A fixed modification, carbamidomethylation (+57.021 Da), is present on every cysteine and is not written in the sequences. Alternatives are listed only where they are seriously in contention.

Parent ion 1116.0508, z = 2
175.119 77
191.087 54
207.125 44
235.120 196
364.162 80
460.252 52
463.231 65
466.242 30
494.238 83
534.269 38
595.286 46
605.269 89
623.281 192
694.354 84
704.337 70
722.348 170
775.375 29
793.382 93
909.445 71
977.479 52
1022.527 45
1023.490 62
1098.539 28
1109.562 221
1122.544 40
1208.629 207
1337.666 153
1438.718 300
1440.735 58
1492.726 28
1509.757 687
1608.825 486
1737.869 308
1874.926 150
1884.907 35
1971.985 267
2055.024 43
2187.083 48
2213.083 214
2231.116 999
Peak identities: 175.119: y1, 460.252: y4, 694.354: y6, 909.445: y8, 1022.527: y9, 1109.562: y10, 1208.629: y11, 1337.666: y12, 1438.718: y13, 1509.757: y14, 1608.825: y15, 1737.869: y16, 1874.926: y17, 1971.985: y18, 494.238: b5, 623.281: b6, 722.348: b7, 793.382: b8, 1122.544: b11, 1492.726: y14-17, 977.479: y18-18^2, 2055.024: y19-18, 605.269: b6-18, 704.337: b7-18, 775.375: b8-18, 466.242: a5, 595.286: a6, 207.125: int PH-28, 235.120: int PH, 364.162: int PHE, 463.231: int PHEV, 534.269: int PHEVA
Candidate: TGTPHEVATEVSLNTAYGVER
Certainty: almost certain
Could also be: n/a
Modified residues: none
Elemental formula: C95H151N27O35
Monoisotopic mass: 2230.0866 Da
Precursor mass error: +0.2 ppm
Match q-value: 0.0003
Protein's organism: Streptomyces rimosus
Order not shown by the fragments: T1-T3, N14-T15, A16-Y17, G18-E20

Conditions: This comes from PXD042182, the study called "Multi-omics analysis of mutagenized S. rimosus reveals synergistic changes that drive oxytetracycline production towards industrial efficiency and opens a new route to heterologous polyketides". Sample origin: Streptomyces rimosus subsp. rimosus. Recorded for this sample: material: cells. Digestion was done with trypsin. The measurements were made on Q Exactive HF. Multiply charged fragments may be listed at their singly charged m/z, since the data were charge-deconvoluted.